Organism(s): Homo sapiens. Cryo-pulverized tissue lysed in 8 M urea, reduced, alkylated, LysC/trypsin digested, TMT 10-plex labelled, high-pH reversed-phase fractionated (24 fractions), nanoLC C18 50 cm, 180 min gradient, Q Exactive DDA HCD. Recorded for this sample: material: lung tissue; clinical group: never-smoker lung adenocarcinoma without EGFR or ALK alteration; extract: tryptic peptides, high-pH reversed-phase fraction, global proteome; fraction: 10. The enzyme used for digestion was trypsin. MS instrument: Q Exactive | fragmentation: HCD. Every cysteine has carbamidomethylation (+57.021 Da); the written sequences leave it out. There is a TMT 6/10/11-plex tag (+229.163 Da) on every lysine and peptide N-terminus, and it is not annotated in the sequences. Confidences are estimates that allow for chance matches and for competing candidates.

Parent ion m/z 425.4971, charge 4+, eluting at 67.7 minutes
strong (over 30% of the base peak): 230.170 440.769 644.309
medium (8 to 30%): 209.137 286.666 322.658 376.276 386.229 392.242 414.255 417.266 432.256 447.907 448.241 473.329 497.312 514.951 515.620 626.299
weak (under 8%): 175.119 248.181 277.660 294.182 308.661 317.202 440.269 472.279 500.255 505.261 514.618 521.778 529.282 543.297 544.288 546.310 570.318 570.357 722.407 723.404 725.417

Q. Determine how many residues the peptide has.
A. A total of 11 residues.

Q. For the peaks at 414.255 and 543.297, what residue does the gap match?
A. Taking the difference yields 129.042, in agreement with glutamate (E), residue mass 129.043.

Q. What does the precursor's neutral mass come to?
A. From (m/z − 1.00728) × 4 we get 1697.959 Da.

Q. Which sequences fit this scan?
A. PSEGRENARPK - very high

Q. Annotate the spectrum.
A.
| m/z | ion |
|---|---|
| 230.170 | cleaved tag |
| 376.276 | y1 |
| 386.229 | y8+++ |
| 414.255 | b2 |
| 472.279 | y6++ |
| 473.329 | y2 |
| 500.255 | b7++ |
| 543.297 | b3 |

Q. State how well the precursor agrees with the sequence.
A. Calculation gives m/z 425.4967, hence an error of +0.8 ppm.

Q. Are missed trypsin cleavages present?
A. The peptide has 1, after R5.

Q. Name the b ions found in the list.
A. b2, b3 and b7.

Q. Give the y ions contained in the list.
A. y1, y2, y6 and y8.